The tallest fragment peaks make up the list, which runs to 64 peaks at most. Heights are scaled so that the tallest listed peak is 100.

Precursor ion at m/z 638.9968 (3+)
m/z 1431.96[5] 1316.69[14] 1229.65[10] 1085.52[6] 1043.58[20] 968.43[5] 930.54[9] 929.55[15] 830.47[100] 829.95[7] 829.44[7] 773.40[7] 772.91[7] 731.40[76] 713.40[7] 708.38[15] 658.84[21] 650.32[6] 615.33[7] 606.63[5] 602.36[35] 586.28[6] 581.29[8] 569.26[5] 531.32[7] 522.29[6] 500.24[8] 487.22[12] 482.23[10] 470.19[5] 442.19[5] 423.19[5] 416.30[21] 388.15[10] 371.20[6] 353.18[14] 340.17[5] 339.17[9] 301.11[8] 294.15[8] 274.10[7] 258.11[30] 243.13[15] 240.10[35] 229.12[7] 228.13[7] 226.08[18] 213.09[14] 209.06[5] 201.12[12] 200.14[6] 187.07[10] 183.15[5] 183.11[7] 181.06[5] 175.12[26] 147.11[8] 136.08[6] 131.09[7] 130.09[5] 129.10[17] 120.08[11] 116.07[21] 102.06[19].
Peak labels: y1 (175.12), y3 (416.30), y4 (531.32), y5 (602.36), y6 (731.40), y7 (830.47), y8 (929.55), y9 (1043.58), y9++ (522.29), y11 (1229.65), y11++ (615.33), y12 (1316.69), y12++ (658.84), y13++ (708.38), y14++ (772.91), y15++ (829.44), b2 (258.11), b3 (371.20), b4 (500.24), b10 (1085.52), y3-NH3++ (200.14), y6-H2O (713.40), b2-H2O (240.10), b3-H2O (353.18), b4-H2O (482.23), b5-H2O (581.29), b9-H2O (968.43), a1 (116.07), int GE (187.07), int EV-CO (201.12), int NL (228.13), int EV (229.12), int LE (243.13), int SGE (274.10), int GEN (301.11), int SGEN (388.15), imm E (102.06), y14++ isotope (773.40), y15++ isotope (829.95)
Call: E(+14.02)NLEVSGENVVEADLKR
Confidence in the match: 90%
Elemental formula: C80H135N23O31
Theoretical neutral mass: 1913.9694 Da
Cleavages seen: 13 of 16
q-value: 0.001
Protein: Cytochrome b-c1 complex subunit 2, mitochondrial (QCR2, P07257)
Residues: 183-199
Neutral mass: 1913.969 Da

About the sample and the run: The sample under study is from Saccharomyces cerevisiae. Peptides were produced with trypsin as the protease. MS instrument: Orbitrap Exploris 480.